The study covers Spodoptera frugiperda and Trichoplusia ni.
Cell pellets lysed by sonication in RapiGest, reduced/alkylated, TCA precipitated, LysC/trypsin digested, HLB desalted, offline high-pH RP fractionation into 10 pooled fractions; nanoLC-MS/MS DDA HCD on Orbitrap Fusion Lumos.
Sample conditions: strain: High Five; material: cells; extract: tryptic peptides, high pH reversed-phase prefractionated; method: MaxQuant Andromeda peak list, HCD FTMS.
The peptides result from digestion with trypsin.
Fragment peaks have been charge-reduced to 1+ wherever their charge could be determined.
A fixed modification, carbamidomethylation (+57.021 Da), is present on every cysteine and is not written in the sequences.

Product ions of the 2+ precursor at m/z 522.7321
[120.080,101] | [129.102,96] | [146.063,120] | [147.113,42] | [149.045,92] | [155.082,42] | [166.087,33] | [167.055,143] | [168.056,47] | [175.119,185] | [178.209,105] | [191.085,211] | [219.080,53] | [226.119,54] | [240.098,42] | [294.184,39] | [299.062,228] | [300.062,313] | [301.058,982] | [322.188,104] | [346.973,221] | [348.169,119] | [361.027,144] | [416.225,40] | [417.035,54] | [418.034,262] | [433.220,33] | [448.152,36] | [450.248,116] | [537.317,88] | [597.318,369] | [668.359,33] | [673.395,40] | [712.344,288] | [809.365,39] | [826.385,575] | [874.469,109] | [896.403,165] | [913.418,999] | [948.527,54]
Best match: MSNDFQFR (very strong)
Modifications: none
Theoretical neutral mass: 1043.4495 Da
Explained intensity: 48%
Precursor neutral mass: 1043.450 Da
Order taken from the database: none
Interpreted peaks: y1 175.119 | y2 322.188 | y3 450.248 | y4 597.318 | y5 712.344 | y6 826.385 | y7 913.418 | b2 219.080 | b4 448.152 | y3-NH3 433.220 | y6-NH3 809.365 | y7-NH3 896.403 | a2 191.085 | immonium F 120.080